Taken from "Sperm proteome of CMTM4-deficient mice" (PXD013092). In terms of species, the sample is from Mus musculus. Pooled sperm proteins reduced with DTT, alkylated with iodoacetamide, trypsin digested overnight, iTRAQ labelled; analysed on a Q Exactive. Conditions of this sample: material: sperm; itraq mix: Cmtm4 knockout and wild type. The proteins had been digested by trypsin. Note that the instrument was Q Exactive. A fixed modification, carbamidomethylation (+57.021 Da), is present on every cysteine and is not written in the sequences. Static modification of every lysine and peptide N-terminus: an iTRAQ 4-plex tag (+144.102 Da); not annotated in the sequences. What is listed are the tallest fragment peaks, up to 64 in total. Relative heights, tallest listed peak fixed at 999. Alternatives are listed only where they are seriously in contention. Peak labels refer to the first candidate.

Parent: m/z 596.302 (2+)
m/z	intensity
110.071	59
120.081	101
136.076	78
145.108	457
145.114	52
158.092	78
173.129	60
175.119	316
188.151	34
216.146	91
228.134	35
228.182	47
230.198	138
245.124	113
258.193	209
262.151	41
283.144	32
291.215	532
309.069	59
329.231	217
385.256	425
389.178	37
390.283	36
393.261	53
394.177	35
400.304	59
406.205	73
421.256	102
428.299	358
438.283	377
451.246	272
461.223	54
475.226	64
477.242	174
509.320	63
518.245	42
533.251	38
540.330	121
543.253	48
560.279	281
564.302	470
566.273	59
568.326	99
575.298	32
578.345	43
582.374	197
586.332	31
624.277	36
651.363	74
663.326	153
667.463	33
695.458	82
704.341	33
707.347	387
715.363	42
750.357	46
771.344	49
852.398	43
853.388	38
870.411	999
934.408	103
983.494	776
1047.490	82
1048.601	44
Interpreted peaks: y1 (175.119), y2 (262.151), y4 (406.205), y5 (477.242), y6 (624.277), y7 (771.344), y8 (934.408), b1 (258.193), b2 (421.256), b3 (568.326), b4 (715.363), y1-NH3 (158.092), y2-NH3 (245.124), y4-NH3 (389.178), y6-CH4SO (560.279), y7-CH4SO (707.347), y8-CH4SO (870.411), b4-CH4SO (651.363), a1 (230.198), a2 (393.261), a3 (540.330), precursor-CH4SO++ (564.302), immonium F (120.081), immonium Y (136.076), intact tag (145.108)
First choice: IYFM[Oxidation]AGSSR - 0.99
Modified residues: oxidation on M4; Calculated monoisotopic mass: 1190.5876 Da; Explained intensity: 49%; Cleavages seen: 7 of 8; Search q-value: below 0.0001; Protein: Endoplasmin (Hsp90b1, P08113); Taxon: Mus musculus; Order taken from the database: G6-S7